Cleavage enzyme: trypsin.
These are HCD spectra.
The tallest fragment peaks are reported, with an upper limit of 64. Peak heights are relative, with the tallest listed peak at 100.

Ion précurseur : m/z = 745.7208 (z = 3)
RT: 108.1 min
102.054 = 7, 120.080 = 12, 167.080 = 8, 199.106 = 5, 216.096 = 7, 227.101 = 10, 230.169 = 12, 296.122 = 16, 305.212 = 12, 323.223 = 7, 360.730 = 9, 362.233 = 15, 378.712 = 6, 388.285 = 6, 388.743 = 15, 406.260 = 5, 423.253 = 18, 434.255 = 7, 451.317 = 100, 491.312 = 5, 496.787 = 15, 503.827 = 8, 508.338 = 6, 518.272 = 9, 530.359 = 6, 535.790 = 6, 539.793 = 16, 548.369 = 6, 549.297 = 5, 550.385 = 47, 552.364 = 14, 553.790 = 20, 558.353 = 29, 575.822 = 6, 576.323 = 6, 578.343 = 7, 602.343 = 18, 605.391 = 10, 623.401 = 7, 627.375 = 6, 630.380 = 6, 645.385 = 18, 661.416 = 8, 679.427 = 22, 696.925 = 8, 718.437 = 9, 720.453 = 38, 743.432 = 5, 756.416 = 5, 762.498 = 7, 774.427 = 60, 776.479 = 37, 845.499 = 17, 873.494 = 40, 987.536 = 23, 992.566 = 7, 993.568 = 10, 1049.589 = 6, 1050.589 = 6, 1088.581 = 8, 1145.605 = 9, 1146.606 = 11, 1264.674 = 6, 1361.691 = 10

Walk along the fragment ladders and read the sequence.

The 3+ precursor ion, m/z 745.7208, has neutral mass 2234.141 Da.

y ions: C-terminus first, starting mass water plus a proton (19.018):
y1 451.317: +432.299 = K(+304.21)
y2 550.385: +99.068 = V
y3 679.427: +129.042 = E
y4 776.479: +97.052 = P
How far from the last y ion to MH+? 1458.67 = unidentified residues

The b ladder begins at 1.007 (a proton) and is read from the N-terminus:
b1 362.233: +361.226 = G with the terminal +304.21
b3 558.353: +196.120 = a gap that may be P + V (this step gives no order)
b4 645.385: +87.032 = S
b5 774.427: +129.042 = E
b6 873.494: +99.067 = V
b7 987.536: +114.042 = N
b8 1088.581: +101.045 = T
b9 1145.605: +57.024 = G

b 1145.605 plus y 776.479 differs from the neutral mass plus two protons by 314.07 = unidentified residues

Partial sequence: (+304.21)-G[196.120 Da]SEVNTG[314.07 Da]PEVK(+304.21).

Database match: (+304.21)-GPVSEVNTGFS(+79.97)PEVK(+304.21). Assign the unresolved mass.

196.120 = PV (calculated 196.121)
314.07 = FS(+79.97) (calculated 314.067)
Peptide mass: 2234.148 Da (calculated).

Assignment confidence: 0.99
Peak assignments:
imm. E: 102.054
imm. F: 120.080
int(PE-CO): 199.106
int(NT): 216.096
int(PE): 227.101
intact tag: 305.212
b1: 362.233
y4++: 388.743
y5-H3PO4++: 423.253
y1: 451.317
y6-H3PO4++: 496.787
a3: 530.359
y2: 550.385
b3: 558.353
y8-H3PO4++: 575.822
y8-H3PO4++ 13C: 576.323
b4-H2O: 627.375
b4: 645.385
y3-H2O: 661.416
y3: 679.427
b5-H2O: 756.416
b5: 774.427
y4: 776.479
y5-H3PO4: 845.499
b6: 873.494
b7: 987.536
y6-H3PO4: 992.566
y7-H3PO4: 1049.589
y7-H3PO4 13C: 1050.589
b8: 1088.581
b9: 1145.605
b9 13C: 1146.606
y9-H3PO4: 1264.674
b11-H3PO4: 1361.691